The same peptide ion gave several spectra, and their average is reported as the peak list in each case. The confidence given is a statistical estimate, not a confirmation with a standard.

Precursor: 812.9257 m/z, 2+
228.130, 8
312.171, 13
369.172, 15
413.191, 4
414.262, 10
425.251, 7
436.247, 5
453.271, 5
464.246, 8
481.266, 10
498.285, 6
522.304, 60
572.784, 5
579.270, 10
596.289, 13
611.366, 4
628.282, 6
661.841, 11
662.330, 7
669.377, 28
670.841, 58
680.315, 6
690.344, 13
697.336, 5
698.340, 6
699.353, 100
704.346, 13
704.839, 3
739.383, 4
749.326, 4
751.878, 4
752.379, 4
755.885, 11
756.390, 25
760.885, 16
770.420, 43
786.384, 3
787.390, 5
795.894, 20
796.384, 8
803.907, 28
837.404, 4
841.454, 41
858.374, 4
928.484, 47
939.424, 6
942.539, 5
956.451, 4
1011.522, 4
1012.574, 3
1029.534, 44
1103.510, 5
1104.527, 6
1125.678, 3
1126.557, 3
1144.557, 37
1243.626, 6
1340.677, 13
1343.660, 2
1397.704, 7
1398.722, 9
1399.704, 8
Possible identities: {"NLGPVDTSATFPIHR": "99%"}
Mods: none; Chemical formula: C72H113N21O22; Calculated mass: 1623.8369 Da; Explained intensity: 81%; Organism: Zea mays
Peak assignments:
228.130,b2
312.171,y2
369.172,internal GPVD
413.191,internal PVDT
425.251,y3
453.271,a5
464.246,b5-NH3
481.266,b5
522.304,y4
572.784,y10++
579.270,b6-NH3
596.289,b6
661.841,y12-H2O++
662.330,y12-NH3++
669.377,y5
670.841,y12++
680.315,b7-NH3
690.344,y13-H2O++
697.336,b7
699.353,y13++
755.885,y14++
770.420,y6
803.907,precursor-H2O++
837.404,b9-H2O
841.454,y7
928.484,y8
939.424,b10-NH3
956.451,b10
1011.522,y9-H2O
1029.534,y9
1103.510,b11
1104.527,b11 13C
1126.557,y10-H2O
1144.557,y10
1243.626,y11
1340.677,y12
1397.704,y13
1398.722,y13 13C
1399.704,y13 13C2

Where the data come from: Sampled organism(s): Zea mays. Peptides were fragmented with CID.